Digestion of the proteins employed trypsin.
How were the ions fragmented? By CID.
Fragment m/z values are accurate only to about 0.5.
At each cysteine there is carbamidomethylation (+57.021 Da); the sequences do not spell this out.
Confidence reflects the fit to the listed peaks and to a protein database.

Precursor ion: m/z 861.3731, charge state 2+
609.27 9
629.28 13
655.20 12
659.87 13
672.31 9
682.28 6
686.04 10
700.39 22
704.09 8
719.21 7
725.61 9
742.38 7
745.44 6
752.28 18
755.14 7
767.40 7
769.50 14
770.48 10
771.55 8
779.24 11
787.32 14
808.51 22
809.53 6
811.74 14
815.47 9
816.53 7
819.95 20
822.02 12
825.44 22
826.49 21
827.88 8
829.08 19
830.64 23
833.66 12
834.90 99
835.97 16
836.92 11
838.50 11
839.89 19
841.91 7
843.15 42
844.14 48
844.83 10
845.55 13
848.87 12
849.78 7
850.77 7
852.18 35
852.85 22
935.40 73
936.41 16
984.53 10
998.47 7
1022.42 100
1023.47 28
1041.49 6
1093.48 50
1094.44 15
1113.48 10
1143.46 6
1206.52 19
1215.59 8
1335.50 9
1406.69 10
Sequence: WEAELASPNDDGFDR - 0.99
Molecular formula: C74H104N20O28
Monoisotopic mass: 1720.7329 Da
Bond coverage: 8 of 14
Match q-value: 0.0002
Neutral mass: 1720.732 Da
Residues the ladder does not order: W1-E2, P8-N9, D11-R15
Annotated peaks: y5+ at 609.27, b5+ at 629.28, a6+ at 672.31, b6-H2O+ at 682.28, b6+ at 700.39, y13++ at 704.09, b7+ at 787.32, parent-H2O++ at 852.18, y8+ at 935.40, y8+ iso1 at 936.41, b9+ at 998.47, y9+ at 1022.42, y9+ iso1 at 1023.47, y10+ at 1093.48, y10+ iso1 at 1094.44, b10+ at 1113.48, y11+ at 1206.52, y12+ at 1335.50, y13+ at 1406.69